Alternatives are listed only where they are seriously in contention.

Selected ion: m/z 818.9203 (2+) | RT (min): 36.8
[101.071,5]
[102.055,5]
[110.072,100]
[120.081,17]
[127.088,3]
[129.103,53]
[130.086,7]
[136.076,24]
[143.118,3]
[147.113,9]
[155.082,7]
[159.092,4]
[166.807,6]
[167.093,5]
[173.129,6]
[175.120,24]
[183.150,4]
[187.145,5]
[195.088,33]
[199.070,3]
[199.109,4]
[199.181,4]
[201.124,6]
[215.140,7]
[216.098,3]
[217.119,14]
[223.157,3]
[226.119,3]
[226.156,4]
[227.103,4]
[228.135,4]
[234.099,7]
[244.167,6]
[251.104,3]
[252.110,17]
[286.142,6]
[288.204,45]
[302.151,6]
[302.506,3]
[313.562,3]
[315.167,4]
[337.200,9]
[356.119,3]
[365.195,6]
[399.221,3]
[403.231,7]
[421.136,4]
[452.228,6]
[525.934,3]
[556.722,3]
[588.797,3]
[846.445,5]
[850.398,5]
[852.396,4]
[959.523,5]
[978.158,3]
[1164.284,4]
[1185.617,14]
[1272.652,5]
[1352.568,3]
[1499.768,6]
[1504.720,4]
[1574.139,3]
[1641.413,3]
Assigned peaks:
175.120 y(1)
288.204 y(2)
403.231 y(3)
846.445 y(7)
959.523 y(8)
1185.617 y(10)
1272.652 y(11)
1499.768 y(14)
195.088 b(2)
252.110 b(3)
365.195 b(4)
452.228 b(5)
234.099 b(3)-H2O
167.093 a(2)
337.200 a(4)
173.129 internal LS-CO
187.145 internal TL-CO
199.109 internal PE-CO
201.124 internal LS
215.140 internal TL
216.098 internal NT
227.103 internal PE
228.135 internal IN
315.167 internal GGLS
102.055 immonium E
110.072 immonium H
Shortlist: {"HGGLSPEINTLDDIR": "99%"}
PTMs: none; Calculated monoisotopic mass: 1635.8216 Da; Explained intensity: 58%; Backbone bonds with an ion: 10 of 14; Organism: Homo sapiens; Neutral mass: 1635.826 Da; Order not fixed by the main ion series: P6-E7, N9-D12

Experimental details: Taxon: Homo sapiens. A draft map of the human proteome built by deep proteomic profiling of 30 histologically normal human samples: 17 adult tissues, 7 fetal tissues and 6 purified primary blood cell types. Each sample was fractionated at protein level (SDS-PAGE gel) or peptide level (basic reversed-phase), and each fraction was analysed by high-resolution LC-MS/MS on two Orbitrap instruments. Recorded for this sample: clinical group: histologically normal; time: adult; material: B cells; extract: basic reversed-phase peptide fractionation; method: basic reversed-phase fractionation, LTQ Orbitrap Velos; fraction: 31. Fragmented using HCD.